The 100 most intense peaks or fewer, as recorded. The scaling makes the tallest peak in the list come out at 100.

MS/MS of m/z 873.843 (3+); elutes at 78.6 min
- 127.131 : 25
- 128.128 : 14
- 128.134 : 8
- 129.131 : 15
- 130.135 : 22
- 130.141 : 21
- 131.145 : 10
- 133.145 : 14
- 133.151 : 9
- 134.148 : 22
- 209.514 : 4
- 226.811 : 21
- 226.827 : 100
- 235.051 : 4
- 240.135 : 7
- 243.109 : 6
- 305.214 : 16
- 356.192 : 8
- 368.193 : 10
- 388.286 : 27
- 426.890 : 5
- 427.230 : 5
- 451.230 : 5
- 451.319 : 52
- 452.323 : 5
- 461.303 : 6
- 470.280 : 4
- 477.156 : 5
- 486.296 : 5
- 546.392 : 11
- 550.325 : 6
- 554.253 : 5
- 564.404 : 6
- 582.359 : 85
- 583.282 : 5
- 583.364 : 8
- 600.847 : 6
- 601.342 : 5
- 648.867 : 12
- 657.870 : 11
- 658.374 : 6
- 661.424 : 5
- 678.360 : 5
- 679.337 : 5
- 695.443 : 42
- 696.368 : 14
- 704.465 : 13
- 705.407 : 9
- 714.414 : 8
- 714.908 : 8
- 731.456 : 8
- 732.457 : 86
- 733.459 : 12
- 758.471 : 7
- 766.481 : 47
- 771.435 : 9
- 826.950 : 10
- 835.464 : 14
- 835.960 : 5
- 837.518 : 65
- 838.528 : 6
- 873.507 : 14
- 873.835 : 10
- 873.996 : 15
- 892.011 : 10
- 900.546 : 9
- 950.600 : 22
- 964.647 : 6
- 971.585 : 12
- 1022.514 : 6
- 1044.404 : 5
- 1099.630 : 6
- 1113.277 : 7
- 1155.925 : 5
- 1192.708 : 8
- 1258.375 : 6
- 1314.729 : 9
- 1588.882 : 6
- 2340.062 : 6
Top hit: ADLK(tmtpro)PAAQTNINQLAAIMK(tmtpro)
Estimated confidence: 99%
Other candidates: none
PTMs: a TMTpro tag on K4 and a TMTpro tag on K19; Calculated monoisotopic mass: 2618.5075 Da; Matched intensity: 72%; Cleavages seen: 14 of 18; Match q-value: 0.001; Protein: Putative outer membrane protein (yiaD, Q6MJK7); Measured neutral mass: 2618.507 Da; Order not fixed by the main ion series: A1-K4, P5-A6
Peak labels: 451.32 y1, 582.36 y2, 695.44 y3, 766.48 y4, 837.52 y5, 950.60 y6, 1192.71 y8, 732.46 b4, 900.55 b6, 971.59 b7, 486.30 b7 2+, 550.33 b8 2+, 600.85 b9 2+, 1314.73 b10, 657.87 b10 2+, 714.41 b11 2+, 771.44 b12 2+, 835.46 b13 2+, 892.01 b14 2+, 648.87 b10-H2O 2+, 705.41 b11-H2O 2+, 826.95 b13-NH3 2+, 704.47 a4, 240.14 int. PAA, 243.11 int. NQ, 356.19 int. INQ, 368.19 int. PAAQ, 427.23 int. NQLA, 546.39 int. LK(tmtpro), 583.28 int. PAAQTN, 661.42 int. DLK(tmtpro), 758.47 int. DLK(tmtpro)P, 305.21 whole tag, 127.13 reporter ion, 128.13 reporter ion, 128.13 reporter ion, 129.13 reporter ion, 130.14 reporter ion, 130.14 reporter ion, 131.15 reporter ion, 133.15 reporter ion, 133.15 reporter ion, 134.15 reporter ion, 452.32 y1 M+1, 583.36 y2 M+1, 658.37 b10 2+ M+1, 733.46 b4 M+1, 835.96 b13 2+ M+1, 838.53 y5 M+1

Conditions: The digest was prepared with trypsin. The instrument used was Orbitrap Fusion Lumos.